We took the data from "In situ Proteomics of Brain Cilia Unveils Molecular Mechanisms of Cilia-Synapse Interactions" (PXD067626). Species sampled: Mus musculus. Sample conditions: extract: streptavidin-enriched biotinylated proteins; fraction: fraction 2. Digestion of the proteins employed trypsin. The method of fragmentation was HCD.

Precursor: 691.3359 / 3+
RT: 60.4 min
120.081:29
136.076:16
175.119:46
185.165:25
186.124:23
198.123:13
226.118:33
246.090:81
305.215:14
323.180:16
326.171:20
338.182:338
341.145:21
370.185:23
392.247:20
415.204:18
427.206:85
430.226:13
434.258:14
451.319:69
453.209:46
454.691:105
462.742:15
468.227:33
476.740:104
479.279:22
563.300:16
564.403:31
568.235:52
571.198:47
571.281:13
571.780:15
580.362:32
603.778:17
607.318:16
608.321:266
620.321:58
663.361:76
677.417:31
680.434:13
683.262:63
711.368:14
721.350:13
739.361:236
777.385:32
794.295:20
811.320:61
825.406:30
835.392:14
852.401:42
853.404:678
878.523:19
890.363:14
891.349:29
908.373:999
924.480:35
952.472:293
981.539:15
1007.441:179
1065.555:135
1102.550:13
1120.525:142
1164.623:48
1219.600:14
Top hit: (+304.21)-SSEMNVLVPQDDDYR
Certainty: secure, 99%
PTMs: a TMTpro tag on the N-terminus | Chemical formula: C81[13C]7H139N21[15N]2O32S | Theoretical neutral mass: 2070.9853 Da | Precursor error: +0.3 ppm | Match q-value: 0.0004 | Protein match: Adenylyl cyclase-associated protein 2 (Cap2, Q9CYT6) | Location: 436-450 | Organism: Mus musculus | Observed mass: 2070.986 Da
Annotated peaks: {"imm Y": 136.076, "y1": 175.119, "int(PQ-CO)": 198.123, "int(PQ)": 226.118, "int(MN)": 246.090, "intact tag": 305.215, "y2": 338.182, "int(PQD)": 341.145, "b1": 392.247, "y3": 453.209, "y7²⁺": 454.691, "b2": 479.279, "y4": 568.235, "int(PQDDD)": 571.198, "b3": 608.321, "y5": 683.262, "a4": 711.368, "b4-H2O": 721.350, "b4": 739.361, "y6-NH3": 794.295, "y6": 811.320, "a5": 825.406, "b5-H2O": 835.392, "b5": 853.404, "y7-H2O": 890.363, "y7-NH3": 891.349, "y7": 908.373, "a6": 924.480, "b6": 952.472, "y8": 1007.441, "b7": 1065.555, "y9": 1120.525, "b8": 1164.623, "y10": 1219.600}